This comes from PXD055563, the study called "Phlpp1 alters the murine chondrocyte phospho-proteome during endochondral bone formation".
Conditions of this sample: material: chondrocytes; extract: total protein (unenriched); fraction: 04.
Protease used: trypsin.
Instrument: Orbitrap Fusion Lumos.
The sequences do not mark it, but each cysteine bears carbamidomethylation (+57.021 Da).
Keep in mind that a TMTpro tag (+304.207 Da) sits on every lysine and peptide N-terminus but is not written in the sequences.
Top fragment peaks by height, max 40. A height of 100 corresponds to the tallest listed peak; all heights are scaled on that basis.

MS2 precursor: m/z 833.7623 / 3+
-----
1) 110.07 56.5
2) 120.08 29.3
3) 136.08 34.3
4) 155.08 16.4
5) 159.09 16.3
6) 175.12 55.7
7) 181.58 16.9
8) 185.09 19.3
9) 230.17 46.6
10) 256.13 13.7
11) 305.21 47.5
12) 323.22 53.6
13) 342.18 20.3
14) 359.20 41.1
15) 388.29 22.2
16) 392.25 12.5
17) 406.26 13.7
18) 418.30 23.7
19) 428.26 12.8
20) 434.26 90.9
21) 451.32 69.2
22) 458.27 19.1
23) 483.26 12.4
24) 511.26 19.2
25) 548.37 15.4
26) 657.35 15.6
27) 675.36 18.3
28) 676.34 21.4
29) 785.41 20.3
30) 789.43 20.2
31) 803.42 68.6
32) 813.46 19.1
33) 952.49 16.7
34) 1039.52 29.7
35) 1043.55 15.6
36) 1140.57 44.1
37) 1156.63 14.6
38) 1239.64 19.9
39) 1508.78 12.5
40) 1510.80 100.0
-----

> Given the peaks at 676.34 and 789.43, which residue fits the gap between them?
Difference 113.09, in line with leucine or isoleucine (L/I) (residue mass 113.08).

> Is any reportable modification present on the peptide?
No, none to report.

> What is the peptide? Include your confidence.
1. EPGSQPGTTTVTSYLSMVPSR - 0.99

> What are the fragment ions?
- 434.26: b1
- 803.42: b5
- 175.12: y1
- 305.21: tag ion
- 1140.57: y10
- 359.20: y3
- 136.08: immonium Y
- 1039.52: y9
- 676.34: y6
- 342.18: y3-NH3
- 785.41: b5-H2O
- 789.43: y7
- 1239.64: y11
- 185.09: int(PS)
- 511.26: y9-H2O++
- 458.27: y4
- 675.36: b4
- 952.49: y8
- 155.08: int(PG)
- 657.35: b4-H2O
- 256.13: int(PGT)
- 406.26: a1

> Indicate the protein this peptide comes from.
Cd155 (Pvr, Q91WP1), residues 192 to 212.